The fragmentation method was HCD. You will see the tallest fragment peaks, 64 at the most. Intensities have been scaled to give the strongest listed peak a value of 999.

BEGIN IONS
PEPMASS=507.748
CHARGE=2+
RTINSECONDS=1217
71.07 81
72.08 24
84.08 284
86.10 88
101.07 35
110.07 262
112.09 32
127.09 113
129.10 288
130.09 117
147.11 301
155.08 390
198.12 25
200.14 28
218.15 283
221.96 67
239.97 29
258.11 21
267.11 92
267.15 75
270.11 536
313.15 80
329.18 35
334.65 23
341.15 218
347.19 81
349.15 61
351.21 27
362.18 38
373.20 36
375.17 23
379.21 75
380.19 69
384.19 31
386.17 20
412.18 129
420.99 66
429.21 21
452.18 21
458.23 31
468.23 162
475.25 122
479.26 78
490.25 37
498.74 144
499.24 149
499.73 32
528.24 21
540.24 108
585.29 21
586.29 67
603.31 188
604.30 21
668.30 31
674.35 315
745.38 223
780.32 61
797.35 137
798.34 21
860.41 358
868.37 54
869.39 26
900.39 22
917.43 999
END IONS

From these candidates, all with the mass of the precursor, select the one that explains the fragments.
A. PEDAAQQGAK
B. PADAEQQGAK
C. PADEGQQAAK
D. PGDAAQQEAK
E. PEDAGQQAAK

Option D. Series b and y, matched ions: 5 for A, 5 for B, 5 for C, 16 for D and 5 for E.

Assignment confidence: 99%
Marked peaks:
mz,ion
147.11,y1 +K
218.15,y2 +A
347.19,y3 +E
475.25,y4 +Q
603.31,y5 +Q
674.35,y6 +A
745.38,y7 +A
860.41,y8 +D
917.43,y9 +G
155.08,b2 +PG
270.11,b3 +D
341.15,b4 +A
412.18,b5 +A
540.24,b6 +Q
668.30,b7 +Q
797.35,b8 +E
129.10,y1-18
130.09,y1-17
200.14,y2-18
329.18,y3-18
458.23,y4-17
585.29,y5-18
586.29,y5-17
780.32,b8-17
127.09,a2
313.15,a4
384.19,a5
498.74,precursor-18^2
499.24,precursor-17^2
258.11,QE internal
386.17,QQE internal
84.08,Imm-K-17
101.07,Imm-Q